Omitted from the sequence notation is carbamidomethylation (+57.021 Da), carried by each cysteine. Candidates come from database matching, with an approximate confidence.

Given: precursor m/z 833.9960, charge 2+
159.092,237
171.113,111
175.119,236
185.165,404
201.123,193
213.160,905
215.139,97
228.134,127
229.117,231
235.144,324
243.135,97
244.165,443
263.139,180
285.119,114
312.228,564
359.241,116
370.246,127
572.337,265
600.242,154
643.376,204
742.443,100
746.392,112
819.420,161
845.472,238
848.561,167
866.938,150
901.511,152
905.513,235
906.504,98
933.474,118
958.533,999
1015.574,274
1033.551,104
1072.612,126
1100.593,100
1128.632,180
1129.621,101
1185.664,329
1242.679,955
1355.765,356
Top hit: VLVLGGGIGGTEAAIALR
Estimated confidence: secure, 99%
Mods: none
Chemical formula: C74H131N21O22
Calculated mass: 1665.9778 Da
Share of listed intensity explained: 53%
Bonds covered: 9 of 17
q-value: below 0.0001
Protein match: FAD/NAD(P)-binding domain-containing protein (aq_788, O66978)
Annotated peaks: 175.12 (y1+), 359.24 (y3+), 901.51 (y9+), 958.53 (y10+), 1128.63 (y12+), 1185.66 (y13+), 1242.68 (y14+), 1355.77 (y15+), 213.16 (b2+), 312.23 (b3+), 185.17 (a2+), 171.11 (internal-LG), 228.13 (internal-LGG)

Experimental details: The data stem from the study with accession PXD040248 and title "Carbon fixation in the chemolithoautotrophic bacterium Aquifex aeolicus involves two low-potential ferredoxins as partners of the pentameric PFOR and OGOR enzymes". Source species: Aquifex aeolicus. Conditions of this sample: strain: VF5; material: cells; medium: SME mineral medium with thiosulfate under H2/CO2; time: late exponential phase; extract: total protein extract (5% SDS), S-Trap digestion. Protein cleavage by trypsin. Note that the data were acquired on Q Exactive with HCD fragmentation.